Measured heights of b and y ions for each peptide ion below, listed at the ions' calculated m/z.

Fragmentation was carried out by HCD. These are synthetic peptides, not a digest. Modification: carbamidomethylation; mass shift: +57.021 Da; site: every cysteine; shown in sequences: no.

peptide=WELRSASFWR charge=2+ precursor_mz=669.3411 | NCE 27
<peaks>
175.12  159 y1
316.13  63 b2
361.20  21 y2
455.24  20 y7^2
511.78  999 y8^2
585.31  40 b4
595.30  19 y4
666.34  33 y5
743.38  20 b6
753.37  81 y6
830.42  19 b7
977.48  107 b8
1163.56  103 b9
</peaks>

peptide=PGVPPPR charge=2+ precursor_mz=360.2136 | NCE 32
<peaks>
155.08  840 b2
175.12  103 y1
233.64  175 y4^2
254.15  103 b3
272.17  99 y2
351.20  29 b4
369.22  263 y3
466.28  999 y4
565.35  48 y5
622.37  269 y6
</peaks>

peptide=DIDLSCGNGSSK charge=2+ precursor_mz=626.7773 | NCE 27
<peaks>
147.11  20 y1
229.12  439 b2
234.14  28 y2
321.18  40 y3
344.15  705 b3
355.15  13 y7^2
378.20  57 y4
398.67  37 y8^2
455.21  46 y9^2
457.23  96 b4
492.24  34 y5
512.72  23 y10^2
544.26  40 b5
549.26  174 y6
569.26  12 y11^2
709.29  355 y7
796.33  999 y8
909.41  299 y9
1024.44  879 y10
</peaks>

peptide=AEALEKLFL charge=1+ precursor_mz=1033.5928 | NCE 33
<peaks>
201.09  357 b2
272.12  999 b3
279.17  39 y2
385.21  366 b4
514.25  291 b5
520.35  218 y4
642.35  112 b6
649.39  36 y5
755.43  779 b7
902.50  159 b8
</peaks>

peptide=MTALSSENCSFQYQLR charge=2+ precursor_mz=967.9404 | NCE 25
<peaks>
175.12  214 y1
304.13  254 b3
416.26  274 y3
579.32  309 y4
759.84  243 y12^2
854.45  214 y6
941.48  357 y7
1101.51  332 y8
1215.56  391 y9
1431.63  413 y11
1518.66  999 y12
</peaks>

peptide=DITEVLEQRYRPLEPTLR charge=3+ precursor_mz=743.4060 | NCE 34
<peaks>
175.12  999 y1
229.12  625 b2
288.20  61 y2
330.17  383 b3
459.21  221 b4
486.30  755 y4
558.28  102 b5
572.83  125 y9^2
615.35  63 y5
650.88  56 y10^2
702.37  384 b11^2
714.91  278 y11^2
779.43  71 y12^2
807.44  108 b13^2
825.48  621 y7
835.97  203 y13^2
871.96  663 b14^2
885.50  138 y14^2
920.48  91 b15^2
950.03  172 y15^2
971.01  406 b16^2
1000.55  191 y16^2
1027.55  181 b17^2
1084.56  52 b9
</peaks>

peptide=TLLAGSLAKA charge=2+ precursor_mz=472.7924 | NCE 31
<peaks>
215.14  999 b2
218.15  244 y2
289.19  171 y3
328.22  149 b3
365.73  25 y8^2
399.26  20 b4
402.27  63 y4
422.27  4 y9^2
489.30  53 y5
543.31  8 b6
546.32  389 y6
617.36  683 y7
730.45  950 y8
843.53  29 y9
</peaks>

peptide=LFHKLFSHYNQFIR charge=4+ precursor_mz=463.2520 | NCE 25
<peaks>
175.12  90 y1
218.14  19 y3^2
261.16  75 b2
263.66  14 b4^2
282.17  9 y4^2
288.20  221 y2
320.20  42 b5^2
337.52  12 b8^3
339.19  8 y5^2
391.88  4 b9^3
393.74  10 b6^2
398.22  55 b3
420.72  34 y6^2
429.89  106 b10^3
435.27  290 y3
442.23  9 y10^3
472.58  42 b11^3
484.93  34 y11^3
489.25  34 y7^2
505.78  167 b8^2
526.31  56 b4
530.62  999 y12^3
532.77  71 y8^2
563.33  146 y4
579.64  946 y13^3
587.31  67 b9^2
606.30  128 y9^2
639.40  9 b5
644.34  121 b10^2
662.84  133 y10^2
677.37  127 y5
708.36  98 b11^2
726.89  232 y11^2
781.90  13 b12^2
795.42  9 y12^2
840.44  72 y6
1064.53  8 y8
1211.60  3 y9
</peaks>